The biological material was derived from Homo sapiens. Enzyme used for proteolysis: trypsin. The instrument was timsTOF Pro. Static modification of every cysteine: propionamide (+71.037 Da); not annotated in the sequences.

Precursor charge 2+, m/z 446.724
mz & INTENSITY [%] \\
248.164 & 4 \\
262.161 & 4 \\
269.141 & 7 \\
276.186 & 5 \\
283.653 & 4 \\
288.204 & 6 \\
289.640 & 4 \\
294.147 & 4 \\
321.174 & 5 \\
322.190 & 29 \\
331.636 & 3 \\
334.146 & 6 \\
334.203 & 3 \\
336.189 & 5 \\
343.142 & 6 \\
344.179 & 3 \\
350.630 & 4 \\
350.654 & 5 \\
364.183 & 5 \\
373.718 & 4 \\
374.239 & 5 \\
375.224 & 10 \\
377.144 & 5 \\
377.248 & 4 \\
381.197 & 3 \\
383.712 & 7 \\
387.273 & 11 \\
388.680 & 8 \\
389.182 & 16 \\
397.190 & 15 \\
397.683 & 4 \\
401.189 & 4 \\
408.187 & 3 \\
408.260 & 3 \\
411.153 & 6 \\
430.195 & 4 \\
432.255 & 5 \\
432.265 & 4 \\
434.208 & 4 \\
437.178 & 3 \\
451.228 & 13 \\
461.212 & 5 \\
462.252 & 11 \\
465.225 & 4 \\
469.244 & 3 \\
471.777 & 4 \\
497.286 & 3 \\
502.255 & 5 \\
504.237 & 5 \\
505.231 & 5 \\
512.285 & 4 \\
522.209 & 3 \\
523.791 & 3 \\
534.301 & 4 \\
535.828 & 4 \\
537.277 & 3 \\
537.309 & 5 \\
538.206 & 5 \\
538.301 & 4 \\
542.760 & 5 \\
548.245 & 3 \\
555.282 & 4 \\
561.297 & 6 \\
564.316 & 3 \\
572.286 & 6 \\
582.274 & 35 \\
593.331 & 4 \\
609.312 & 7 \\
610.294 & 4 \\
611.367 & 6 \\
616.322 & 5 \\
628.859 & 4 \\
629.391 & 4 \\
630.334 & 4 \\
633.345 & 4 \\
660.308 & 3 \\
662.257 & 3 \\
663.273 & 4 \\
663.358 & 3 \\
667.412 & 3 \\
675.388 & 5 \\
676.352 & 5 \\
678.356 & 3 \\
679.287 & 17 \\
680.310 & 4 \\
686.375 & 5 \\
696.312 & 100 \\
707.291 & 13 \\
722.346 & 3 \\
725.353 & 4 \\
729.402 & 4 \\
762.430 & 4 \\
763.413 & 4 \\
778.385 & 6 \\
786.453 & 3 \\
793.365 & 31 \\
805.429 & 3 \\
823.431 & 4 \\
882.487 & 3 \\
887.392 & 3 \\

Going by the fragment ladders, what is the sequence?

Precursor neutral mass is 891.433 Da (m/z 446.724, charge state 2+).

y series, C-terminal residue first, counted from water plus a proton (19.018):
y2 322.190: +303.172 = possibly F + R (order not shown)
y3 451.228: +129.038 = E
y4 582.274: +131.046 = M
y5 696.312: +114.038 = N
y6 793.365: +97.053 = P
Gap from the last y ion to MH+: 99.08 = V

So far the sequence reads VPNME<303.172>, with masses in place of the unread parts.

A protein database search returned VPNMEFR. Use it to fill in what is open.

Gap 303.172 -> FR (303.170)
Total: 891.427 Da calculated, 891.433 Da from the precursor.

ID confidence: 99%
Fragment matches:
mz,ion
322.190,y2
451.228,y3
582.274,y4
696.312,y5
793.365,y6
397.190,y6++
434.208,y3-NH3
679.287,y5-NH3
388.680,y6-NH3++
294.147,b3-NH3
343.142,internal PNM